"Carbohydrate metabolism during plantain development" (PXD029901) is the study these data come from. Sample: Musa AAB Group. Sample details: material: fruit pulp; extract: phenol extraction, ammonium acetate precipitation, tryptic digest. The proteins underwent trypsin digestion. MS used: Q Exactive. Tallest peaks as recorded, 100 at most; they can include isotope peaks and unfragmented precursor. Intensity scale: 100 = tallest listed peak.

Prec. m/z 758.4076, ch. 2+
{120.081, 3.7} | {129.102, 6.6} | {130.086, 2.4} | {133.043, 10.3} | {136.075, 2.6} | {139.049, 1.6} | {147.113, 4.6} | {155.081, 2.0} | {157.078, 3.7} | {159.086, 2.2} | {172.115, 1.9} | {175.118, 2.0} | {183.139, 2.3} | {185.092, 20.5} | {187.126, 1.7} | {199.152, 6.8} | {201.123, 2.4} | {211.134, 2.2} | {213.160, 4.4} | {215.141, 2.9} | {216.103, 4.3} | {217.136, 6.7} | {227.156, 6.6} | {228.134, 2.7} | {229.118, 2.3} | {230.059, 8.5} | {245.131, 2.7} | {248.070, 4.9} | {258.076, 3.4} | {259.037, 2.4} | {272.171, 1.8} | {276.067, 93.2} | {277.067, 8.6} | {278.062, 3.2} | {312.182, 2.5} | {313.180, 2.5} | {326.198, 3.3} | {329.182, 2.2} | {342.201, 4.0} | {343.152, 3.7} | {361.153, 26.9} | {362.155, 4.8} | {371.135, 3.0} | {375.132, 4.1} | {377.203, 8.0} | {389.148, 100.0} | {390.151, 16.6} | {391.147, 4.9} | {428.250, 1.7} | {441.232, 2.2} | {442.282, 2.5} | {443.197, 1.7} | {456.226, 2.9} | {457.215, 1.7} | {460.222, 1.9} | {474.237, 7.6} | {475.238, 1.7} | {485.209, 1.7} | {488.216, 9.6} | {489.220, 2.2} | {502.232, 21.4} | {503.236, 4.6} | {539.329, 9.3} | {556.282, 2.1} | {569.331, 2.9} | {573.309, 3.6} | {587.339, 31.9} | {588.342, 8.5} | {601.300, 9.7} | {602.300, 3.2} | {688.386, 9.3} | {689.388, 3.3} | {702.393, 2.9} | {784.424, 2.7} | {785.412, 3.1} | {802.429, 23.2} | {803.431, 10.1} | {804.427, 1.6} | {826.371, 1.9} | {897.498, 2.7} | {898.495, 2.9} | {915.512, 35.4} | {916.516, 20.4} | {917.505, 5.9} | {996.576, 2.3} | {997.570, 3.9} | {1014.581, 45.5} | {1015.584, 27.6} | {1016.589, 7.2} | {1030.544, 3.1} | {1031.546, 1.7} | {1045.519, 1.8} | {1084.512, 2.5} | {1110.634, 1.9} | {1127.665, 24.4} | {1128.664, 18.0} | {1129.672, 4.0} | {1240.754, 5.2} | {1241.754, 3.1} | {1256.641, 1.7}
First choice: C(cam)DIIVINTPLTEK
Chance of being right: 0.99
PTMs: carbamidomethylation on C1
Molecular formula: C66H114N16O22S
Precursor mass error: -0.5 ppm
Explained peaks:
m/z 389.148: b3
m/z 276.067: b2
m/z 1014.581: y9
m/z 915.512: y8
m/z 587.339: y5
m/z 1015.584: y9 isotope
m/z 361.153: a3
m/z 1127.665: y10
m/z 802.429: y7
m/z 502.232: b4
m/z 916.516: y8 isotope
m/z 1128.664: y10 isotope
m/z 390.151: b3 isotope
m/z 133.043: a1
m/z 803.431: y7 isotope
m/z 601.300: b5
m/z 688.386: y6
m/z 277.067: b2 isotope
m/z 588.342: y5 isotope
m/z 377.203: y3
m/z 474.237: a4
m/z 1016.589: y9 2nd isotope
m/z 129.102: y1-H2O
m/z 1240.754: y11
m/z 248.070: a2
m/z 362.155: a3 isotope
m/z 147.113: y1
m/z 503.236: b4 isotope
m/z 213.160: IV internal
m/z 1129.672: y10 2nd isotope
m/z 342.201: DII internal
m/z 573.309: a5
m/z 689.388: y6 isotope
m/z 602.300: b5 isotope
m/z 1241.754: y11 isotope
m/z 371.135: b3-H2O
m/z 215.141: LT internal
m/z 898.495: y8-NH3
m/z 569.331: y5-H2O
m/z 228.134: IN internal
m/z 784.424: y7-H2O
m/z 897.498: y8-H2O
m/z 130.086: y1-NH3
m/z 201.123: DI-CO internal
m/z 996.576: y9-H2O
m/z 229.118: DI internal
m/z 441.232: PLTE internal
m/z 329.182: INT internal
m/z 1110.634: y10-NH3
m/z 428.250: VINT internal
m/z 475.238: a4 isotope
m/z 804.427: y7 2nd isotope